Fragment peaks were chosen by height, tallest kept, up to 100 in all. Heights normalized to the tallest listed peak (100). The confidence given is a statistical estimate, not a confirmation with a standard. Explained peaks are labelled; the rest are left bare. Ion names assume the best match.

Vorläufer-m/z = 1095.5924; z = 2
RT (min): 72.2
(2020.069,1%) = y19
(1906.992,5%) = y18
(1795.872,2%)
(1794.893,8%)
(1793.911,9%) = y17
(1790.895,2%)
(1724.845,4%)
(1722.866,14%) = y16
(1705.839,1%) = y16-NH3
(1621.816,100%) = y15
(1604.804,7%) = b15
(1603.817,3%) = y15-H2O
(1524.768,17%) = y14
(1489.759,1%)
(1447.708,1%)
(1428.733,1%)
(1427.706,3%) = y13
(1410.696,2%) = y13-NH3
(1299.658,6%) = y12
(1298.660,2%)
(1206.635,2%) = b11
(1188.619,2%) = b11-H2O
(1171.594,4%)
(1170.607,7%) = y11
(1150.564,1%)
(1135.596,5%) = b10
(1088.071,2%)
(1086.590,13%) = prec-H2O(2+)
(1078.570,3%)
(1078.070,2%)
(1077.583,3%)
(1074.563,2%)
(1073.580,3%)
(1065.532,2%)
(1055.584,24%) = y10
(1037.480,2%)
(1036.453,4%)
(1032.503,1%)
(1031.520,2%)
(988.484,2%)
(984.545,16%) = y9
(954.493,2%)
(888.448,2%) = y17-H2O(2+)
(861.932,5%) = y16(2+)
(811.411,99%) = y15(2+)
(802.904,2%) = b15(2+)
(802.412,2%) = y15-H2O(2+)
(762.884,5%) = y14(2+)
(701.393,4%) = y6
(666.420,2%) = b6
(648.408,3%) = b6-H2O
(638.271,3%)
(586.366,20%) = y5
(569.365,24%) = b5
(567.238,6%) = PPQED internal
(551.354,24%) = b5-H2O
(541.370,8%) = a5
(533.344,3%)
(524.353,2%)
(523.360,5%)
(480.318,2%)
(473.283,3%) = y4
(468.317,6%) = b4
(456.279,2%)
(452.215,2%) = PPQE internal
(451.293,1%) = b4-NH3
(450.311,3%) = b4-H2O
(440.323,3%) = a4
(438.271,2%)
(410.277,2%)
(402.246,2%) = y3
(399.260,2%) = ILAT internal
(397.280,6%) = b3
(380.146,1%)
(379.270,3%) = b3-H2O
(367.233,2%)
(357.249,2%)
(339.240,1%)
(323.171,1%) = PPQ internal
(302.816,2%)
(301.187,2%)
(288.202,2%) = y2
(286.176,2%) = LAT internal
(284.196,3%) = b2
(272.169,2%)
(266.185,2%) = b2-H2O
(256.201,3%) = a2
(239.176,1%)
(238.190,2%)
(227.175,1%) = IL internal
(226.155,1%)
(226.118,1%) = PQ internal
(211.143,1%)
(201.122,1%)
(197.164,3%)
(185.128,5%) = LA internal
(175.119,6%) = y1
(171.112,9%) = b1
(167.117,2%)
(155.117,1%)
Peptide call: [Acetyl]-KILATPPQEDAPSVDIANIR
Confidence: 90%
Mods: acetylation on the N-terminus; Chemical formula: C96H160N26O32; Theoretical neutral mass: 2189.1692 Da; Precursor mass error: +0.5 ppm; Share of listed intensity explained: 83%; Bond coverage: 17 of 19; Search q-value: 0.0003; Measured neutral mass: 2189.170 Da

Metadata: organism=Mus musculus. Sample details: strain: C57BL/6; material: jejunum enterocytes. Protease: trypsin. Peptides were fragmented with HCD.